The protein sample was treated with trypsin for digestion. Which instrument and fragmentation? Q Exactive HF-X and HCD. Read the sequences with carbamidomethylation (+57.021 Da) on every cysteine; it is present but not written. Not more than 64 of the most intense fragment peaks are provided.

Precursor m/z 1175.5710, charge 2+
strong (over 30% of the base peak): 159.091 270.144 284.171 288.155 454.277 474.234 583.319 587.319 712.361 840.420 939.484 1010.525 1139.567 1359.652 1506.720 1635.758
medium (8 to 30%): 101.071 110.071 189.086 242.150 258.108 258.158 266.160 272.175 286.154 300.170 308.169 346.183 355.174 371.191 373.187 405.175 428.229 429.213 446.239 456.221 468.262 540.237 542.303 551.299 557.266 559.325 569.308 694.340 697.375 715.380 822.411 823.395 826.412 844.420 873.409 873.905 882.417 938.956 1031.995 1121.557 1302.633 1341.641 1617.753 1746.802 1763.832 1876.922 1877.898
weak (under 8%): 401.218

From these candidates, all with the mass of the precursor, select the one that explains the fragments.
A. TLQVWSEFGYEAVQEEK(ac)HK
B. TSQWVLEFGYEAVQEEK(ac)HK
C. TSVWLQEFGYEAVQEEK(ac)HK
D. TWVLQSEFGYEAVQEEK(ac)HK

C, sequence TSVWLQEFGYEAVQEEK(ac)HK.

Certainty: confident
Peaks accounted for: immonium W = 159.091, y11 = 1359.652, b4 = 474.234, b3-H2O = 270.144, y12 = 1506.720, y8 = 1010.525, y6 = 840.420, b3 = 288.155, y9 = 1139.567, y7 = 939.484, y13 = 1635.758, y3 = 454.277, y5 = 712.361, y4 = 583.319, y2 = 284.171, b5 = 587.319, a4 = 446.239, b5-H2O = 569.308, y6-NH3 = 823.395, internal WL = 300.170, internal VW = 286.154, y10 = 1302.633, y14-NH3 = 1746.802, internal QE = 258.108, internal WL-CO = 272.175, internal WLQ = 428.229, b7 = 844.420, y14 = 1763.832, b4-H2O = 456.221, internal LQ = 242.150, internal LQE = 371.191, y2-H2O = 266.160, a5 = 559.325, immonium H = 110.071, b2 = 189.086, y6-H2O = 822.411, y14-NH3^2 = 873.905, internal SVW = 373.187, y13-H2O = 1617.753, internal QEF = 405.175, y9-H2O = 1121.557, y15^2 = 938.956, b6 = 715.380, internal K(ac)H = 308.169, internal SVW-H2O = 355.174, y14^2 = 882.417, b7-H2O = 826.412, immonium Q = 101.071, internal VW-CO = 258.158, y14-H2O^2 = 873.409, y11-H2O = 1341.641, y16^2 = 1031.995